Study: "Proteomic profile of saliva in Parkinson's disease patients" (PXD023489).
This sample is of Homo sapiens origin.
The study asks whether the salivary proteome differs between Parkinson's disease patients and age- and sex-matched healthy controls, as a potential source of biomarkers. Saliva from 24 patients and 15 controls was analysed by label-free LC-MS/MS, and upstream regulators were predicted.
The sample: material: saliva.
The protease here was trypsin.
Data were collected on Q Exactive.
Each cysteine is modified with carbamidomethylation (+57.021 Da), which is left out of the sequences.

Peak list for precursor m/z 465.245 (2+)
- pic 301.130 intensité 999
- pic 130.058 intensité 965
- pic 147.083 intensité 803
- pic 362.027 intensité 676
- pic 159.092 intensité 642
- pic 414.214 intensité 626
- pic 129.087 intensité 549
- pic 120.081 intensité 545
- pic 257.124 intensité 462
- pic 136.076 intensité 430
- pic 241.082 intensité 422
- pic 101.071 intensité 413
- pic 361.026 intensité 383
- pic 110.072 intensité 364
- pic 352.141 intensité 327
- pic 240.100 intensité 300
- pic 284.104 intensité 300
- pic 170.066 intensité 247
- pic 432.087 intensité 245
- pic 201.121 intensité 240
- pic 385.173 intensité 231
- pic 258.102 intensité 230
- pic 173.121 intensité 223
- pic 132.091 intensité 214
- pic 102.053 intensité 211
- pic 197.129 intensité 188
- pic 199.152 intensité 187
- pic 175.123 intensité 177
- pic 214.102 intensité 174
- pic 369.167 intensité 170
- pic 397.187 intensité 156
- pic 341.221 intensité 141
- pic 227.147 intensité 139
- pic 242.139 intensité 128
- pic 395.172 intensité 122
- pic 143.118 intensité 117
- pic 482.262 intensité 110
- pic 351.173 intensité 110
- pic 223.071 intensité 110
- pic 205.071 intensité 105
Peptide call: unassigned
Neutral mass: 928.475 Da